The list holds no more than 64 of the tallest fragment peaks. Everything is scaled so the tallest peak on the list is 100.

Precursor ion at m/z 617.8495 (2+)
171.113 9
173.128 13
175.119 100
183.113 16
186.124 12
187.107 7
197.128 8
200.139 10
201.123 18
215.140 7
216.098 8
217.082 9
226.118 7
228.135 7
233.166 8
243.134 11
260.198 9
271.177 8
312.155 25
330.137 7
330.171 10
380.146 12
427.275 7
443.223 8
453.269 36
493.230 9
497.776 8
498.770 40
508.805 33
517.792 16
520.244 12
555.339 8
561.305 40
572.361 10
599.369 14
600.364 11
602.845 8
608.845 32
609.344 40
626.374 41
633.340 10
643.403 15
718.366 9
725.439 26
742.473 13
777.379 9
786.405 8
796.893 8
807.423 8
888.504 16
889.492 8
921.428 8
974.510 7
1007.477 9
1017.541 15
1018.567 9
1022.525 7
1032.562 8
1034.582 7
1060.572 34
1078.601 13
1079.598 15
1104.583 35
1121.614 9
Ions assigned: {"y1": 175.119, "y4": 572.361, "y5": 643.403, "y6": 742.473, "y7^2": 453.269, "y8": 1034.582, "y8^2": 517.792, "y9": 1121.614, "y9^2": 561.305, "b2": 201.123, "b3": 330.171, "b4": 493.230, "b9": 1060.572, "y3-NH3": 427.275, "y4-NH3": 555.339, "y5-NH3": 626.374, "y6-NH3": 725.439, "y7-NH3": 888.504, "y8-NH3": 1017.541, "y9-NH3": 1104.583, "b2-H2O": 183.113, "b3-H2O": 312.155, "a2": 173.128, "parent-H2O^2": 608.845, "parent-NH3^2": 609.344, "int. VA": 171.113, "int. SE": 217.082, "int. SEY": 380.146}
Proposed peptides:
- ISEYVAQLRR (0.99)
Molecular formula: C54H91N17O16; Theoretical neutral mass: 1233.6830 Da; Error: +1.2 ppm; Matched intensity: 62%; Cleavages seen: 7 of 9; Neutral mass: 1233.684 Da; Residues the ladder does not order: Q7-R9

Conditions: Sample species: Nicotiana benthamiana. Experimental condition: material: leaf. Digest: trypsin. Instrument used: Q Exactive. Fragmentation used: HCD.